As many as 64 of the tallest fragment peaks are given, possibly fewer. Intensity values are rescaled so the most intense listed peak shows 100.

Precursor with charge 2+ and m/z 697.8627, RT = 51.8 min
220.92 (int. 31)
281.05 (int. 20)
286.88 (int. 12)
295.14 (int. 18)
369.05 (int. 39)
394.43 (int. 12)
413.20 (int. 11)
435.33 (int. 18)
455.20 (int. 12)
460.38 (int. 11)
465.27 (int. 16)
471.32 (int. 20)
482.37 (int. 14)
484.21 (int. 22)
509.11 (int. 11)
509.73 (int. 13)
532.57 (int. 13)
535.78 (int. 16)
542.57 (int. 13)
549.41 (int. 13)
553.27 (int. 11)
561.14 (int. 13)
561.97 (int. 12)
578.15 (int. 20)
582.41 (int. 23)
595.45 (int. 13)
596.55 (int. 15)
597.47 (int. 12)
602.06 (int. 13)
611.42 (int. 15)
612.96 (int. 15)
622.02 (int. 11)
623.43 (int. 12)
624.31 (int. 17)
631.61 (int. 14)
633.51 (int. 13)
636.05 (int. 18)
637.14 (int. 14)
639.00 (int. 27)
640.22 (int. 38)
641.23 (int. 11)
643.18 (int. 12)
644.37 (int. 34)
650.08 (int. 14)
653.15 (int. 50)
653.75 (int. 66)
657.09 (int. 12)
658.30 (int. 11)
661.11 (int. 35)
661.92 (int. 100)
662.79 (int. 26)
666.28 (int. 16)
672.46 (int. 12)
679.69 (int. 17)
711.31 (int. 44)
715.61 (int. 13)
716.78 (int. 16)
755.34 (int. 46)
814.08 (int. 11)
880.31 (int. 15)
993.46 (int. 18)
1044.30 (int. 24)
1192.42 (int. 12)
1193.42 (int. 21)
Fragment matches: 295.14 b3-H2O | 640.22 b6 | 641.23 b6 13C | 711.31 b7 | 755.34 y8 | 993.46 b10 | 1192.42 b12
Call: [Carbamidomethyl]-SPALDVAPANAQLA
Assignment confidence: 30%
Other contenders: SPALD[Carbamidomethyl]VAPANAQLA (confidence 10%); something else (confidence 60%)

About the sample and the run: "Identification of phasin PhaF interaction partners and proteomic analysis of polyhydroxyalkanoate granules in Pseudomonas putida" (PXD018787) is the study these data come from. Species of origin: Pseudomonas putida KT2440. Sample conditions: strain: KT2440; material: PHA granules; medium: M63 nitrogen-limited minimal medium with 15 mM sodium octanoate; time: 24 hours; extract: glycerol gradient granule isolation. enzyme=trypsin. MS/MS on LTQ Orbitrap Velos, fragmentation by CID. Fragment m/z values are accurate only to about 0.5.